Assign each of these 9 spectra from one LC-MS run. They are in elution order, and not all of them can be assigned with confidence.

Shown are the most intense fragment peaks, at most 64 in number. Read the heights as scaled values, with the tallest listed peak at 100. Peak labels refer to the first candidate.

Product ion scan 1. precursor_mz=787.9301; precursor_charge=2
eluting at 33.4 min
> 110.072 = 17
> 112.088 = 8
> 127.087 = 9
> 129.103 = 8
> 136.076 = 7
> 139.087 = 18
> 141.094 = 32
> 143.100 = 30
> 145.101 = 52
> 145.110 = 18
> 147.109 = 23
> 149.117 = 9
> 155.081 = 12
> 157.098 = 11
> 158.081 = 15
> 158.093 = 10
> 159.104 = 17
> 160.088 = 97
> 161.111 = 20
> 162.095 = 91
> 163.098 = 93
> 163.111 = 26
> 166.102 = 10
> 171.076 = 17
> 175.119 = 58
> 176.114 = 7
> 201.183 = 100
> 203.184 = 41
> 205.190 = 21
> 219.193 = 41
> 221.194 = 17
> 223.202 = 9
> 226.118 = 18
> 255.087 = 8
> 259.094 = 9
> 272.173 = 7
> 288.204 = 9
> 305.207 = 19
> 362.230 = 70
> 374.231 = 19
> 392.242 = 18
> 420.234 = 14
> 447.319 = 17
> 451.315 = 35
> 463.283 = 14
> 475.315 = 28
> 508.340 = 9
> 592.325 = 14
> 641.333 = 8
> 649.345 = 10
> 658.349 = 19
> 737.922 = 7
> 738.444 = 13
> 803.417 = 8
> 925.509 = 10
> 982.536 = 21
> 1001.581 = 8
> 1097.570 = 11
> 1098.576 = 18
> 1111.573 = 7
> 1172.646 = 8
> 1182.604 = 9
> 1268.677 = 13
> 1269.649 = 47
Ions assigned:
ion	m/z
y1 +R	175.119
y6	658.349
y9 +PGL	925.509
y10 +G	982.536
y11 +E	1111.573
y12 +A	1182.604
b1 +[+304.2054]-S	392.242
b2 +A	463.283
b3 +E	592.325
b4 +G	649.345
b6 +PG	803.417
y1-17	158.093
y6-17	641.333
immonium R-17	112.088
Proposed peptide: [+304.2054]-SAEGPGLPTGVER selected as M+1
Estimated probability: 90%
Elemental formula: C60[13C]7H112N19[15N]O23 | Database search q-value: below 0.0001 | From protein: Supervillin (SVIL, O95425)

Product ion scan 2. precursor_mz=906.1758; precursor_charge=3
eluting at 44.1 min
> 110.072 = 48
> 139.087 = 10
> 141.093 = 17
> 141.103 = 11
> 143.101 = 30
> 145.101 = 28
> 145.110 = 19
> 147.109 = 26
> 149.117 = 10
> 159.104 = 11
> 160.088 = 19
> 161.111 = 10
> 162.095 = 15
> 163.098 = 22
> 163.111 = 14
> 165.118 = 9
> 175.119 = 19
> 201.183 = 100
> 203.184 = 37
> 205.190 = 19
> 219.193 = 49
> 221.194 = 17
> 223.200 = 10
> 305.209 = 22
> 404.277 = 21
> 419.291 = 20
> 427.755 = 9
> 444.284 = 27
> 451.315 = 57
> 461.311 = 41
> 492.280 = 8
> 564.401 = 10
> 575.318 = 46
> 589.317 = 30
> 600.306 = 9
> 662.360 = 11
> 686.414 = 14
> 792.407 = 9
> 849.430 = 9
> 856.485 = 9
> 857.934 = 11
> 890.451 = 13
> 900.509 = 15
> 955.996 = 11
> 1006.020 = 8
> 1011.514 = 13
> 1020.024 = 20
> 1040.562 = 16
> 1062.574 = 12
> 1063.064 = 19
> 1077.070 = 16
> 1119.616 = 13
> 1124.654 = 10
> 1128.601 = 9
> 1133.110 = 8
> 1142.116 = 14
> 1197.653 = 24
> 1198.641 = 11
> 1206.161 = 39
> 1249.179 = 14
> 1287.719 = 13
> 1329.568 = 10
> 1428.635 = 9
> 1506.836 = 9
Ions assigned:
ion	m/z
y1 +K[+304.2054]	451.315
y2 +I	564.401
b1 +[+304.2054]-R	461.311
b16^2+	955.996
b17^2+ +Q	1020.024
b19^2+ +LI	1133.110
b9-17	1119.616
b15-18^2+	890.451
b17-17^2+	1011.514
Proposed peptide: [+304.2054]-RPPGRPGGGGEMENTLQLIK[+304.2054] selected as M+1
Estimated probability: 80%

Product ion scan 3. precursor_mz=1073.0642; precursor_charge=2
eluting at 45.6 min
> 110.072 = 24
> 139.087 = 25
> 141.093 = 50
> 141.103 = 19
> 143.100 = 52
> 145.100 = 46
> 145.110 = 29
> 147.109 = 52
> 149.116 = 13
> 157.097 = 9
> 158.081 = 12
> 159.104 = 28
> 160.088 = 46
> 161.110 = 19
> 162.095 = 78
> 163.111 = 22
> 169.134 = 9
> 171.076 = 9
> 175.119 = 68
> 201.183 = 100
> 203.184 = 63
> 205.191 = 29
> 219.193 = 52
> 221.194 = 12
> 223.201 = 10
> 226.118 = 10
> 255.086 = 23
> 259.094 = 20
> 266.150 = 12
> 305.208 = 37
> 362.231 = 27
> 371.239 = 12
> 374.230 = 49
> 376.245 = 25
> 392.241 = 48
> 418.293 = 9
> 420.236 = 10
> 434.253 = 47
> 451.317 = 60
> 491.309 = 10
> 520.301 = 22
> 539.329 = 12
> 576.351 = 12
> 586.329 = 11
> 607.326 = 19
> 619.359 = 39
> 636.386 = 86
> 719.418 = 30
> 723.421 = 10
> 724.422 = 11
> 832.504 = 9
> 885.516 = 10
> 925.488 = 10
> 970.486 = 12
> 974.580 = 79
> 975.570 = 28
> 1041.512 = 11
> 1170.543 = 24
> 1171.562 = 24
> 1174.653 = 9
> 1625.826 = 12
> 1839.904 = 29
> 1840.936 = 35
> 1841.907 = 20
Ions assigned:
ion	m/z
y1 +R	175.119
y3 +PV	371.239
y5 +PA	539.329
y6 +P	636.386
y9 +PQL	974.580
y11 +AE	1174.653
b1 +[+304.2054]-S	392.241
b2 +Q	520.301
b3 +S	607.326
b6 +FSE	970.486
b7 +A	1041.512
b8 +E	1170.543
y6-17	619.359
internal PPA	266.150
Proposed peptide: [+304.2054]-SQSFSEAEPQLPPAPVR selected as M+1
Estimated probability: 99%
Elemental formula: C88[13C]7H150N25[15N]O30 | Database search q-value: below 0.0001 | From protein: Tensin-1 (TNS1, Q9HBL0)

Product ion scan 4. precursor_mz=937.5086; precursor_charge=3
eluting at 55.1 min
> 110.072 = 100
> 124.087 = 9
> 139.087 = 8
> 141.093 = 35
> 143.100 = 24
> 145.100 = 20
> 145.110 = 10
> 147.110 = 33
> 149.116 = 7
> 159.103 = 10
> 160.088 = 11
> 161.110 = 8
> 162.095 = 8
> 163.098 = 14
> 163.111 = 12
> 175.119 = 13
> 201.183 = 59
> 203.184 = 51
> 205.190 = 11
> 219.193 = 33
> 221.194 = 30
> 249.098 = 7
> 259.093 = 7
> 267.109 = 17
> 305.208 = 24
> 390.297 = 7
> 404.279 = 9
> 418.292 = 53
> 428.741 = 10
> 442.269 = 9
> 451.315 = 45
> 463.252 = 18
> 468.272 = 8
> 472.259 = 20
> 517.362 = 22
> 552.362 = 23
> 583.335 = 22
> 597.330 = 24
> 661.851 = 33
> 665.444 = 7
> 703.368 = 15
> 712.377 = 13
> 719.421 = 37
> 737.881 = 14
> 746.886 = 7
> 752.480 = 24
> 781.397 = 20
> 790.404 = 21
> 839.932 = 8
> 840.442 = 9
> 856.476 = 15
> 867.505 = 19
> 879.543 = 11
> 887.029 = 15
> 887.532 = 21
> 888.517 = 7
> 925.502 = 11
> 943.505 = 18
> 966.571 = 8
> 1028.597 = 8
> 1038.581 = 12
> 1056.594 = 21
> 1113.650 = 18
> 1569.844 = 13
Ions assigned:
ion	m/z
y1 +K[+304.2054]	451.315
y2 +T	552.362
y3 +L	665.444
y4 +S	752.480
y5 +D	867.505
y6 +V	966.571
y7 +F	1113.650
b1 +[+304.2054]-L	418.292
b2 +V	517.362
b4 +SN[+0.9840]	719.421
b5 +H	856.476
b5^2+	428.741
b6 +S	943.505
b6^2+	472.259
b7 +L	1056.594
b8^2+ +H	597.330
b9^2+ +E	661.851
b10^2+ +T	712.377
b6-18	925.502
b6-18^2+	463.252
b7-18	1038.581
b10-18^2+	703.368
b11-18^2+	746.886
b12-18^2+	790.404
b13-18^2+	839.932
a1	390.297
a7	1028.597
internal HE-18	249.098
internal HE	267.109
immonium H	110.072
b13-18^2+ M+1	840.442
Proposed peptide: [+304.2054]-LVSN[+0.9840]HSLHETSSVFVDSLTK[+304.2054] selected as M+1
Estimated probability: 90%
Elemental formula: C110[13C]14H201N31[15N]2O40 | From protein: Filamin-A (FLNA, P21333)

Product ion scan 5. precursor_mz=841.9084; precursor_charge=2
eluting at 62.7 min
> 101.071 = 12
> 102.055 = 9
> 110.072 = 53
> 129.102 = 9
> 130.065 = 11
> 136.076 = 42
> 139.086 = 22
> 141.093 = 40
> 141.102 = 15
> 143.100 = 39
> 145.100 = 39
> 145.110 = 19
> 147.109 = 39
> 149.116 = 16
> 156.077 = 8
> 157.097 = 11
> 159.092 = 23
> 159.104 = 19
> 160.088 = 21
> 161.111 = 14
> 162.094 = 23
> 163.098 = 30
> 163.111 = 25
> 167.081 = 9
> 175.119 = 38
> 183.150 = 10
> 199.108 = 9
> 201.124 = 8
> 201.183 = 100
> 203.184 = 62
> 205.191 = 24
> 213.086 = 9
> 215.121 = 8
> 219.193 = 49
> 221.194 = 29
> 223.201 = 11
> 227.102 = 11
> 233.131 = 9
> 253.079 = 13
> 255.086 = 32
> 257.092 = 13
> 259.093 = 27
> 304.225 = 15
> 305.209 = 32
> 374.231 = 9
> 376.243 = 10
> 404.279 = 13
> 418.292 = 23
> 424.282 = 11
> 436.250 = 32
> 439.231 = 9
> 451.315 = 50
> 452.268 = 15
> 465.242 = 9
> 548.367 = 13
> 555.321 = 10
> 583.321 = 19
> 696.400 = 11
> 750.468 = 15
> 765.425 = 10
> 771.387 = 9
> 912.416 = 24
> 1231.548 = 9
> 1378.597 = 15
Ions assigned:
ion	m/z
y1 +R	175.119
y3 +TY	439.231
y7	912.416
y10 +FGN[+0.9840]	1231.548
b4	771.387
a1	424.282
immonium E	102.055
immonium Y	136.076
immonium W	159.092
Proposed peptide: [+304.2054]-FFGN[+0.9840]SWAETYR
Estimated probability: 35%

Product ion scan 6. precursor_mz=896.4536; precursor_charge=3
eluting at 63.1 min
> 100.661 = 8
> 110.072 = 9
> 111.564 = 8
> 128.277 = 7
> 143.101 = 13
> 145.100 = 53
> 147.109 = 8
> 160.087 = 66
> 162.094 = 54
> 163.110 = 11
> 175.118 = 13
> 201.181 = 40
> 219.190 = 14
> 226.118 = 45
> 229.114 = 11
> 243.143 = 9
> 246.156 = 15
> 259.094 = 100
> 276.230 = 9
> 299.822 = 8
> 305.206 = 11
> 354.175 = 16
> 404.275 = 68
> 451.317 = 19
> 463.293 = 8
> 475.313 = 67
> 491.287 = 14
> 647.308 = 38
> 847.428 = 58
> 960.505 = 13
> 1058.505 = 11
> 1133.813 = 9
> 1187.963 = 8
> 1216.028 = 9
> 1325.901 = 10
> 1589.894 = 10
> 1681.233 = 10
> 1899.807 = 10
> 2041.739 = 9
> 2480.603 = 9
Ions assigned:
ion	m/z
y1 +R	175.118
y2 +A	246.156
y6	647.308
y8 +SI	847.428
y9 +I	960.505
b1 +[+304.2054]-V	404.275
b2 +A	475.313
internal PQQ	354.175
Proposed peptide: [+304.2054]-VAPQQDDLDSPQQISISNAEAR selected as M+1
Estimated probability: 75%

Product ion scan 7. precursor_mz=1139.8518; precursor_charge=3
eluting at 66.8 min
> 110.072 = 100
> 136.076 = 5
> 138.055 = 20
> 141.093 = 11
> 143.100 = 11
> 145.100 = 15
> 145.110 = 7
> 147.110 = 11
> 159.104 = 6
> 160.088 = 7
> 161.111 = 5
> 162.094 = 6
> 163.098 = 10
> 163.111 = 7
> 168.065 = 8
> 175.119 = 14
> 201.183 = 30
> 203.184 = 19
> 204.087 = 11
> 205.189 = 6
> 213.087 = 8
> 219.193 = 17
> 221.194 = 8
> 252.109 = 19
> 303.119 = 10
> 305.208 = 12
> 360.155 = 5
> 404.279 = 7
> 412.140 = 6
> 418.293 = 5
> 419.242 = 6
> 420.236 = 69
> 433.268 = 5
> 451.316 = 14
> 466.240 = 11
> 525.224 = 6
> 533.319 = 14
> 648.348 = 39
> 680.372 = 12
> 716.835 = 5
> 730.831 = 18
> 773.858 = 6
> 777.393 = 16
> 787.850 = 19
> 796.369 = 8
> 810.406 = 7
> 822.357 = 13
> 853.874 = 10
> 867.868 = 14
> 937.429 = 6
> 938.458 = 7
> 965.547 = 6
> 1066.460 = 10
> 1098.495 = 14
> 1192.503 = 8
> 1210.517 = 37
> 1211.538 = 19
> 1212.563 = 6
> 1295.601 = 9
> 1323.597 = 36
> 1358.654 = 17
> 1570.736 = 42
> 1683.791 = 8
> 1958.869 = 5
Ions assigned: none
Proposed peptide: no confident match

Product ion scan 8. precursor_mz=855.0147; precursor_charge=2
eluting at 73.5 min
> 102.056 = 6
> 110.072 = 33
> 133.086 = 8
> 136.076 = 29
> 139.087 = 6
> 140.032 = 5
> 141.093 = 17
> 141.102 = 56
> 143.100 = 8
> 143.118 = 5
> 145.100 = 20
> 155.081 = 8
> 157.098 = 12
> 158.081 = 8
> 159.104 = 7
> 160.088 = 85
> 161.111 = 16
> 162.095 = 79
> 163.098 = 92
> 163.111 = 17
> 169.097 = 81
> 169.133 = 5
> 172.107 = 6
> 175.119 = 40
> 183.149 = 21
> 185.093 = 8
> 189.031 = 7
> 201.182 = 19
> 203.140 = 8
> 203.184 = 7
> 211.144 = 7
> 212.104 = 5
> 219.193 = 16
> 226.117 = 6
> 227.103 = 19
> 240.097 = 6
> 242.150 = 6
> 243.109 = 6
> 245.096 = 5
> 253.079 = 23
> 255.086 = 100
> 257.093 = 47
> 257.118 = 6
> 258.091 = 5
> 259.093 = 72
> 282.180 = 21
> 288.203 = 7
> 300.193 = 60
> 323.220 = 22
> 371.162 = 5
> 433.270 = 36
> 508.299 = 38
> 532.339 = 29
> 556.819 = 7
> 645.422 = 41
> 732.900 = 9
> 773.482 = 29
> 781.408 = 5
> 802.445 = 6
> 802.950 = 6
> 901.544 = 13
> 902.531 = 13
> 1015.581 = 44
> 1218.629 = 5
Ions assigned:
ion	m/z
y2 +AL	203.140
y3 +P	300.193
b1 +[+304.2054]-Q	433.270
b2 +V	532.339
b3 +I	645.422
b4 +Q	773.482
b5 +Q	901.544
b6 +N	1015.581
y3-18	282.180
Proposed peptide: [+304.2054]-QVIQQNPALLPAL
Estimated probability: 99%
Elemental formula: C71[13C]7H133N20[15N]O21 | Precursor error: -2.4 ppm | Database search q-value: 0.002 | From protein: UV excision repair protein RAD23 homolog A (RAD23A, P54725)

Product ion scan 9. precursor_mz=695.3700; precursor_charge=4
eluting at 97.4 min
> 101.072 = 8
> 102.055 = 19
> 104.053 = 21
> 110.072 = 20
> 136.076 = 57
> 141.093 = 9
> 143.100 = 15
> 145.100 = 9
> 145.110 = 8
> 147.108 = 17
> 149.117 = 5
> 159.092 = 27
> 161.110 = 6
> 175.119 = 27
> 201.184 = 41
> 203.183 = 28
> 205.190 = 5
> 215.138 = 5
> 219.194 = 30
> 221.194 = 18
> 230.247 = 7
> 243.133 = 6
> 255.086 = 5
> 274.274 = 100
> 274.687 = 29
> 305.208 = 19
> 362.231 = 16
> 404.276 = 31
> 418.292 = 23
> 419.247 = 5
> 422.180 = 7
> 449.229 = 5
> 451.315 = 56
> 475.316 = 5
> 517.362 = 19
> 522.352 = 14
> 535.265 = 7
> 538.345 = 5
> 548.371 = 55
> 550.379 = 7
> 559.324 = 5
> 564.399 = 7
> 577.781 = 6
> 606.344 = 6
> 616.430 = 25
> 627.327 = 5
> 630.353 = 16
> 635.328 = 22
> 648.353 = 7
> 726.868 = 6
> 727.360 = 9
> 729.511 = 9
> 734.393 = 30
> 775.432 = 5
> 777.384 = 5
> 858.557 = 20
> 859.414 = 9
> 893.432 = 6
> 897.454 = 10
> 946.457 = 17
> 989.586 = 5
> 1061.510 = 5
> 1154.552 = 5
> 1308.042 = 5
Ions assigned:
ion	m/z
y1 +K[+304.2054]	451.315
y2 +P	548.371
y2^2+	274.687
b1 +[+304.2054]-N	419.247
b3 +SE	635.328
b4 +V	734.393
b5 +Y	897.454
b7 +QE	1154.552
immonium Q	101.072
immonium E	102.055
immonium M	104.053
immonium Y	136.076
cleaved tag	305.208
Proposed peptide: [+304.2054]-NSEVYQEVQAMFDTLGIPK[+304.2054] selected as M+1
Estimated probability: 90%
Elemental formula: C110[13C]14H197N29[15N]2O38S | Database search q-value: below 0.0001 | From protein: Protein FAM98B (FAM98B, Q52LJ0)

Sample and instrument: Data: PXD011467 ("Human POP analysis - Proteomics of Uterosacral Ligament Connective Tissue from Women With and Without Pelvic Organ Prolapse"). The sample comes from Homo sapiens. Sample conditions: material: uterosacral ligament connective tissue. Proteins were proteolysed with trypsin. The instrument used was Q Exactive.